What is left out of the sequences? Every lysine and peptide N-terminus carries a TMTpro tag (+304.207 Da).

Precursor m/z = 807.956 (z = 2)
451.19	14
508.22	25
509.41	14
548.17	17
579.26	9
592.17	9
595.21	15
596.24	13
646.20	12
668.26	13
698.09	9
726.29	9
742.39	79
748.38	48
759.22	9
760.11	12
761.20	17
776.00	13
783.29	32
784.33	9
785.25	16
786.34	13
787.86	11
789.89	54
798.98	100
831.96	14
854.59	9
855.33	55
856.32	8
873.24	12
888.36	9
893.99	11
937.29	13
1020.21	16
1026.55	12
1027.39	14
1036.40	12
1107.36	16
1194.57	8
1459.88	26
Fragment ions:
mz,ion
451.19,y1 +K
508.22,y2 +G
595.21,y3 +S
726.29,y4 +M
783.29,y5 +G
761.20,b4
1107.36,b8
798.98,prec-H2O++
784.33,y5 13C
Assignment: EDVLAGMSGK [probable, 85%]
Chemical formula: C57[13C]14H121N13[15N]4O22S; Calculated monoisotopic mass: 1613.8944 Da; Backbone bonds with an ion: 6 of 9; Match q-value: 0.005; Species: Homo sapiens; Order taken from the database: E1-L4

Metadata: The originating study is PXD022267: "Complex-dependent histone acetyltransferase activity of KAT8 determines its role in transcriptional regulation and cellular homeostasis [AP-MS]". The sample was sourced from Homo sapiens. Sample details: strain: THP-1; material: cells, anti-FLAG immunoprecipitate; treatment: anti-FLAG pull-down; mixed bait: parental, FLAG-KANSL2, FLAG-KANSL3, FLAG-KAT8. Proteins were cut into peptides with trypsin. MS2 spectra: CID, acquired on Orbitrap Fusion Lumos. MS2 resolution: low (0.5 m/z tolerance).